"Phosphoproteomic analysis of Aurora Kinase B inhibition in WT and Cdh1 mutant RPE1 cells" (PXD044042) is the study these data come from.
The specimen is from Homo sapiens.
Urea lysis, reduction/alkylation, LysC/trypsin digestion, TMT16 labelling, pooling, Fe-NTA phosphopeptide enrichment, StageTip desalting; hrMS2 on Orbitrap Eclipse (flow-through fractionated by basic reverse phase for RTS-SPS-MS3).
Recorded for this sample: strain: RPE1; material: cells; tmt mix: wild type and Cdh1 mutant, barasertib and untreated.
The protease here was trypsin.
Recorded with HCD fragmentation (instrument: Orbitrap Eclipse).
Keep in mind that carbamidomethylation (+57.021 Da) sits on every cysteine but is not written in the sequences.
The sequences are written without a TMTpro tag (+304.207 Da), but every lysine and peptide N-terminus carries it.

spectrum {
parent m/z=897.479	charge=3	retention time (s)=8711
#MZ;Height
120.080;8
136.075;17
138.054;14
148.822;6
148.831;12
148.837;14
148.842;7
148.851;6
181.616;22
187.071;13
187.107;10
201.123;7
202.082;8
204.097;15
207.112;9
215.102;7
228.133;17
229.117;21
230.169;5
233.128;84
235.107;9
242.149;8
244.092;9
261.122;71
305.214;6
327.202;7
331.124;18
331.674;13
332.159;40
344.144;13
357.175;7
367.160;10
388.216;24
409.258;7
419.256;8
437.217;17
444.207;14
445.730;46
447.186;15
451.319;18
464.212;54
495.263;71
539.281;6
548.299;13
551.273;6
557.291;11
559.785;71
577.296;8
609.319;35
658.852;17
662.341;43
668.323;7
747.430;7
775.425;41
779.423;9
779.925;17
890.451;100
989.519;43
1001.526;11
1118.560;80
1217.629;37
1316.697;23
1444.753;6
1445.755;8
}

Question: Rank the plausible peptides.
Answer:
1. NENIDVEVVQLISNEILPYAN	very strong, 99%

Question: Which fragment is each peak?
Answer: 136.075 = immonium Y, 187.071 = y_2-NH3, 204.097 = y_2, 305.214 = intact tag, 327.202 = internal VVQ, 331.124 = internal SNE, 332.159 = internal PYA, 344.144 = internal DVE, 357.175 = internal ENI, 367.160 = y_3, 419.256 = b_1, 444.207 = internal ISNE, 447.186 = y_4-NH3, 464.212 = y_4, 548.299 = b_2, 577.296 = y_5, 662.341 = b_3, 747.430 = a_4, 775.425 = b_4, 890.451 = b_5, 989.519 = b_6, 1118.560 = b_7, 1217.629 = b_8, 1316.697 = b_9, 1444.753 = b_10, 1445.755 = b_10 13C

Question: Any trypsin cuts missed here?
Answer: Zero missed sites.